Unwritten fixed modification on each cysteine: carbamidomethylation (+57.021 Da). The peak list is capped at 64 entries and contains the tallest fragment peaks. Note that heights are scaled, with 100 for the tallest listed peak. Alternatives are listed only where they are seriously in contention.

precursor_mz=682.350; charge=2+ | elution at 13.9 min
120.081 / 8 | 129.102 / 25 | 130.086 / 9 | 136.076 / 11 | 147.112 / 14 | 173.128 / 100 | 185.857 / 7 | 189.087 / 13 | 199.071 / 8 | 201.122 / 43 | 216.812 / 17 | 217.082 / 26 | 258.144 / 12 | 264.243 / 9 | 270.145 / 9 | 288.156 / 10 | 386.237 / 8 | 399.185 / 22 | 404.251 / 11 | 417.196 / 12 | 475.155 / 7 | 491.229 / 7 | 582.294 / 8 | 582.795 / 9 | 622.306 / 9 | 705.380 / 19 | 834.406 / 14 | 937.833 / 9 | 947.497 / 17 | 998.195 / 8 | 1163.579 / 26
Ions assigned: 129.10 is y1-H2O | 130.09 is y1-NH3 | 147.11 is y1 | 173.13 is a2 | 189.09 is SE-CO internal | 199.07 is SE-H2O internal | 201.12 is b2 | 217.08 is SE internal | 258.14 is y2-H2O | 270.15 is b3-H2O | 288.16 is b3 | 386.24 is y3-H2O | 399.19 is b4-H2O | 404.25 is y3 | 417.20 is b4 | 582.29 is y10++ | 582.80 is y10++ iso1 | 705.38 is y6 | 834.41 is y7 | 947.50 is y8 | 1163.58 is y10
Proposed peptide: SLSEIETAEKEK 99%
Modifications: none
Calculated mass: 1362.6878 Da
Intensity explained: 82%
Cleavages seen: 7 of 11
Measured neutral mass: 1362.685 Da
Residues the ladder does not order: S1-L2, T7-E9, K10-E11

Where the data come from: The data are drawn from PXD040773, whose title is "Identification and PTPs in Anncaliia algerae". Source species: Anncaliia algerae. The sample: material: purified polar tubes from germinated spores; extract: total extract: 2.5% SDS with 100 mM DTT. The peptides result from digestion with trypsin. Fragmentation: HCD; instrument: Q Exactive HF.